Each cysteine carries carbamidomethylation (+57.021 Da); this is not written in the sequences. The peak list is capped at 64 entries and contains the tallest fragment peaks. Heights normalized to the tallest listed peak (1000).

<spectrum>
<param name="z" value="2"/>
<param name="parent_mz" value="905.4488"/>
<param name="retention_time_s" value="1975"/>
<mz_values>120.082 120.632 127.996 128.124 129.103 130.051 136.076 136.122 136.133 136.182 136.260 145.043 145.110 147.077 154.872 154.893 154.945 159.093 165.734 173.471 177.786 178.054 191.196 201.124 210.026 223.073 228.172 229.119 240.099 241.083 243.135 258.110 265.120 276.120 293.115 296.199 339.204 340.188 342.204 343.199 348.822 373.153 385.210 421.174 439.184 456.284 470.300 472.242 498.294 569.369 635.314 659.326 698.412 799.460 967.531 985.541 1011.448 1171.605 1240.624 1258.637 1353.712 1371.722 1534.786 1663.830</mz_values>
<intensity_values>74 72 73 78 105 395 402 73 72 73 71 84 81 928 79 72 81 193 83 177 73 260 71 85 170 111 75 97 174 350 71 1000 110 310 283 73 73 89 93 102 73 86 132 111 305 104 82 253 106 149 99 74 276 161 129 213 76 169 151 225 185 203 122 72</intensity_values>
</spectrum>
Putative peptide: VKDILETWGESLYEQ
Conf.: very high, 99%
Close rivals: -
Molecular formula: C82H124N18O28
Calculated monoisotopic mass: 1808.8832 Da
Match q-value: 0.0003
From protein: Dihydrolipoamide acetyltransferase component of pyruvate dehydrogenase complex (sucB, Q1Q664)
Position in protein: 389-403
Protein's organism: Kuenenia stuttgartiensis
Measured neutral mass: 1808.883 Da
Cleavage: one end was not made by the enzyme
Order taken from the database: V1-K2, G9-E10
Ions assigned:
y1-NH3+: 130.051
imm. Y: 136.076
y1+: 147.077
imm. W: 159.093
internal-SL: 201.124
b2+: 228.172
internal-DI: 229.119
internal-LE: 243.135
y2-H2O+: 258.110
internal-YE-CO: 265.120
y2+: 276.120
internal-YE: 293.115
internal-DIL: 342.204
b3+: 343.199
internal-WGE: 373.153
y3-H2O+: 421.174
y3+: 439.184
b4+: 456.284
internal-KDIL: 470.300
b5+: 569.369
b6+: 698.412
b7+: 799.460
b8-H2O+: 967.531
b8+: 985.541
y8+: 1011.448
b10+: 1171.605
b11-H2O+: 1240.624
b11+: 1258.637
b12-H2O+: 1353.712
b12+: 1371.722
b13+: 1534.786
b14+: 1663.830

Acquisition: organism=Candidatus Kuenenia stuttgartensis. Recorded for this sample: run type: fraction series; strain: CSTR1; material: cell extract; extract: size exclusion fraction F3 (0.5 mL); fraction: F3. Proteins were cut into peptides with trypsin. Acquired on Orbitrap Fusion with HCD.